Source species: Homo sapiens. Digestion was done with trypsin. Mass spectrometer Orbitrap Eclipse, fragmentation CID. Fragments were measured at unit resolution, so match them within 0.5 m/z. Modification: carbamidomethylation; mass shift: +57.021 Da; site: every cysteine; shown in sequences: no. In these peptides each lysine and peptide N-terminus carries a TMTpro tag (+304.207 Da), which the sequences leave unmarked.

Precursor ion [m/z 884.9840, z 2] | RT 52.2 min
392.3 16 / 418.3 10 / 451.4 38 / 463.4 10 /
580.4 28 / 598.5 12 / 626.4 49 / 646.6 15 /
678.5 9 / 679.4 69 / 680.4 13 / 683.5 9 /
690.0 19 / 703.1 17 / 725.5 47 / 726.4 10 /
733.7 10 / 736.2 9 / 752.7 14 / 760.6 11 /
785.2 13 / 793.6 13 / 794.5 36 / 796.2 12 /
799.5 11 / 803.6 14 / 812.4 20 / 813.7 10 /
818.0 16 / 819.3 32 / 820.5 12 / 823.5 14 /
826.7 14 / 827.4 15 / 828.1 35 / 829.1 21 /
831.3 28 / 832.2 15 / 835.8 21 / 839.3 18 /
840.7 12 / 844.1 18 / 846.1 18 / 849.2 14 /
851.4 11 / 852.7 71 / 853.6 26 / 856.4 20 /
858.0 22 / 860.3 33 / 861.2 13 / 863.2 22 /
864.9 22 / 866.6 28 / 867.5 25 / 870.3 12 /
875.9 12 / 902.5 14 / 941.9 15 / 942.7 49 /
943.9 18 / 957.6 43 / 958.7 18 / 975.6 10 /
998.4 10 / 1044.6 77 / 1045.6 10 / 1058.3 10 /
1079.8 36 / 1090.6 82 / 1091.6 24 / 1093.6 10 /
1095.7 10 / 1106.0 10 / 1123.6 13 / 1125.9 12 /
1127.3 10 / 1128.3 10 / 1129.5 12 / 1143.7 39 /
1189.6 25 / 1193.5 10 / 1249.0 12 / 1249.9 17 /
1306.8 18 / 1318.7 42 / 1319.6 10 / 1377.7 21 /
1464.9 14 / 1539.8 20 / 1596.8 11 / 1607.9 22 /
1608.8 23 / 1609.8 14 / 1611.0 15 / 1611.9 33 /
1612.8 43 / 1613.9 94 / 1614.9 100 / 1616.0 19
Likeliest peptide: SAYVSYDVQ(+0.98)K
Confidence: almost certain
Chemical formula: C68[13C]14H127N13[15N]4O25
Intensity explained: 34%
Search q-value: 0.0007
Taxon: Homo sapiens
Precursor neutral mass: 1767.953 Da
Order not shown by the fragments: none
Fragment ions: b7 1090.6; y6 1044.6; y3 679.4; b3 626.4; b4 725.5; y5 957.6; b9 1318.7; y7 1143.7; y1 451.4; y4 794.5; y2 580.4; b8 1189.6; b7+i 1091.6; y9 1377.7; b5 812.4; y8 1306.8; y5+i 958.7; b1 392.3; y3+i 680.4; a3 598.5; parent-H2O²⁺ 875.9; b6 975.6; b9+i 1319.6; y6+i 1045.6; b2 463.4; b4+i 726.4